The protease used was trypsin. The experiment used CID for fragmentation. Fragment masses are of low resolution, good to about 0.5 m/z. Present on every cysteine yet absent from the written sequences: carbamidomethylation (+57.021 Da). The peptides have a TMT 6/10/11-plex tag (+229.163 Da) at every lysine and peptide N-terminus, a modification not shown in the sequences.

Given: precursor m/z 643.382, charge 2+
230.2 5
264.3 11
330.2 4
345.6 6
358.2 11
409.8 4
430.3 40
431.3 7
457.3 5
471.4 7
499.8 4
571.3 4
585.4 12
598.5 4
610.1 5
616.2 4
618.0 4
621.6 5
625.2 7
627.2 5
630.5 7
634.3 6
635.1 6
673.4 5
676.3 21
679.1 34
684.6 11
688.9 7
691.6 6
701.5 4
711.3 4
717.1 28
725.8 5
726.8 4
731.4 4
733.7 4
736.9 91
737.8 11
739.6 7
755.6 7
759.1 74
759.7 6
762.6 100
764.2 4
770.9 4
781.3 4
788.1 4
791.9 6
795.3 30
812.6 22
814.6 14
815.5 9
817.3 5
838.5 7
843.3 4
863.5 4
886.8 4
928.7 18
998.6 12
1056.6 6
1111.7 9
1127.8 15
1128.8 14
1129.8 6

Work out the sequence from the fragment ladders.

Precursor m/z 643.382, charge 2+, neutral mass 1284.749 Da.

Here is the y series, read from the C-terminus and starting from water plus a proton (19.018):
y? 701.5: +682.5 = residues not identified by this step
y? 815.5: +114.0 = N
y? 928.7: +113.2 = L/I
From the last y ion to the whole peptide (MH+): 357.1 = Q with the terminal +229.16

b ions, from the N-terminus, starting at a proton (1.007):
b1 358.2: +357.2 = Q with the terminal +229.16
b2 471.4: +113.2 = L/I
b3 585.4: +114.0 = N
b5 812.6: +227.2 = a gap (could be A + R, or L/I + N, or Q + V, in either order)
b6 998.6: +186.0 = W
b7 1111.7: +113.1 = L/I
MH+ minus water minus the last b ion: 156.0 = R

Partial sequence: QLN(227.2 Da)WLR. I and L are not distinguished.

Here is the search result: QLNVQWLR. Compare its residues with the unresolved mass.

The gap of 227.2 is VQ, calculated 227.127.
Whole peptide: calculated 1284.751 Da, measured 1284.749.

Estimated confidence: secure, 99%
Annotated peaks: y5 (701.5) | y6 +N (815.5) | y7 +L (928.7) | b1 +Q (358.2) | b2 +L (471.4) | b3 +N (585.4) | b5 +VQ (812.6) | b6 +W (998.6) | b7 +L (1111.7) | y3-NH3 (457.3)